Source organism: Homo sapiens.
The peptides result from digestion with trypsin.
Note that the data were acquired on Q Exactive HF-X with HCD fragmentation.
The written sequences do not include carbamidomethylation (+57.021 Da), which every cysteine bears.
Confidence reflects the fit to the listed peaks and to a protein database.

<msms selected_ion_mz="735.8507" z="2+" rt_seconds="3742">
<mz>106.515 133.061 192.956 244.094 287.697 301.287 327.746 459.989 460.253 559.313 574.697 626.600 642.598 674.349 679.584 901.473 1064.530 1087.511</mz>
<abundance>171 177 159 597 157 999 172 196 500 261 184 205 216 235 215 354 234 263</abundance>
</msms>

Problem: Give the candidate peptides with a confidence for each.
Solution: DQYYNIDVPSRT
Match confidence: 99%

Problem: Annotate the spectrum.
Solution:
460.253	y4
559.313	y5
674.349	y6
901.473	y8
1064.530	y9
244.094	b2

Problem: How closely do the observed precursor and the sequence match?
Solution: From the calculated m/z, 735.8466, an error of +5.6 ppm follows.